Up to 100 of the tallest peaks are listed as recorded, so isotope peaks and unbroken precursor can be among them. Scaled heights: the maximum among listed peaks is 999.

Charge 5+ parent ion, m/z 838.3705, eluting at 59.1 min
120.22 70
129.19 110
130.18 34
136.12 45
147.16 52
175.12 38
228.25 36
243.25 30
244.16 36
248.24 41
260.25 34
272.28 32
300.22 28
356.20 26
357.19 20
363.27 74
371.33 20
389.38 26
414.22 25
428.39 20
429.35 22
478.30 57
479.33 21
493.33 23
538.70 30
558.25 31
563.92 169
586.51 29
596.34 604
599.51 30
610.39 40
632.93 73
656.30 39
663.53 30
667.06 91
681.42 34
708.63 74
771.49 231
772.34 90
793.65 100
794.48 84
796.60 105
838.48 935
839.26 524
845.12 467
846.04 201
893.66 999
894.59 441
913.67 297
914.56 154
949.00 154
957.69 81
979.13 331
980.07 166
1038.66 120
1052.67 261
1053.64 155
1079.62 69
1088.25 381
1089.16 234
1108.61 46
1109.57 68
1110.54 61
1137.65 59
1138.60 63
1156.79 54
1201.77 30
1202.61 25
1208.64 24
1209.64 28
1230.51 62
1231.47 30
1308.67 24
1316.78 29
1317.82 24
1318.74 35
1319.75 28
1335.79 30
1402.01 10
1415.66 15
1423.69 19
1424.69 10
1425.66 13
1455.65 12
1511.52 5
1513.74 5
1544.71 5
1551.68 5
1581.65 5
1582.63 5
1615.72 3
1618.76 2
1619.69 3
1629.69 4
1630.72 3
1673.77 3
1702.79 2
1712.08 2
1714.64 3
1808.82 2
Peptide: LWEQSGHWEHYQEDMFAVQPPGSDRPPSSQSDDSTR as its M+1 isotope
Conf.: medium, 80%
What each peak is: imm. F = 120.22, imm. Y = 136.12, y1 = 175.12, a2 = 272.28, b2 = 300.22, y3 = 363.27, b3 = 429.35, y4 = 478.30, y4 M+1 = 479.33, y12^2 = 667.06, y15^2 = 796.60, y16^2 = 845.12, y17^2 = 893.66, b14^2 = 913.67, y18^2 = 957.69, b15^2 = 979.13, b16^2 = 1052.67, y10 = 1079.62, b17^2 = 1088.25, b18^2 = 1137.65, b19^2 = 1201.77, b12 = 1581.65, b12 M+1 = 1582.63

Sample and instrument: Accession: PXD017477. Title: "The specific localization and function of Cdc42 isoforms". Material from Homo sapiens was analysed. Experimental condition: strain: HEK; material: cell lysate; extract: GFP-Trap immunoprecipitation, on-bead trypsin/LysC digest; time: 2 days after transfection. Protease: trypsin. Instrument used: Orbitrap Fusion. Fragmentation used: HCD. Fragment m/z values are accurate only to about 0.5.